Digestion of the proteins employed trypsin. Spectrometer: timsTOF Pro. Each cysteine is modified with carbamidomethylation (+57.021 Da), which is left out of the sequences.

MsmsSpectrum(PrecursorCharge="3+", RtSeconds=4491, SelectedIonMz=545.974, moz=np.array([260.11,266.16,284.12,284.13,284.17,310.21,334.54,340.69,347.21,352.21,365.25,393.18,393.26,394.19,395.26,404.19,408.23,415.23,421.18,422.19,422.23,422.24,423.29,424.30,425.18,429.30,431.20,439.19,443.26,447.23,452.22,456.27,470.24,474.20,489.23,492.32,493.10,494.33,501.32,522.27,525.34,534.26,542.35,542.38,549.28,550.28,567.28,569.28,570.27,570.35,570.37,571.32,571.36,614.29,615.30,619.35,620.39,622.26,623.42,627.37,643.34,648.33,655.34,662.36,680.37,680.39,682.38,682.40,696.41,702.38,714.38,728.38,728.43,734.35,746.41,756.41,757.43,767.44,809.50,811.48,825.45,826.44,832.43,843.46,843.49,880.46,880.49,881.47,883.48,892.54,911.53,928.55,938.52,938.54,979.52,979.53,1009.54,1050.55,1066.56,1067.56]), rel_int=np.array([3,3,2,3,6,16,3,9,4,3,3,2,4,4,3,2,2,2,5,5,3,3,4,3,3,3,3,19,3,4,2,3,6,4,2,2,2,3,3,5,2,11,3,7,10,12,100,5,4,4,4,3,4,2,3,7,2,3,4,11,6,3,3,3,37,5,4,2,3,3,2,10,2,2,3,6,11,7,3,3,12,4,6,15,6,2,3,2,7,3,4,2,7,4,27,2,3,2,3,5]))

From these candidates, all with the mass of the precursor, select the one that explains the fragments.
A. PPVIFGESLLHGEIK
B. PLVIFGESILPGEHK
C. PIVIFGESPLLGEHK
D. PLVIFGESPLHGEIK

Candidate B, PLVIFGESILPGEHK. Ion types: b and y; matched: 2 for A, 14 for B, 12 for C and 10 for D.

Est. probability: 99%
Peak assignments: y5 = 567.28 | y6 = 680.37 | b3 = 310.21 | b8 = 843.46 | b8-H2O = 825.45 | b6 = 627.37 | y5-H2O = 549.28 | y6 2+ = 340.69 | y2 = 284.17 | b7 = 756.41 | y4 = 470.24 | internal-PGEH = 421.18 | b4 = 423.29 | b9-H2O = 938.54 | b5 = 570.37 | y6-H2O = 662.36 | y8 = 880.49 | y12-NH3 2+ = 655.34 | y10 = 1066.56 | y9 = 1009.54 | y4-H2O = 452.22 | a7 = 728.43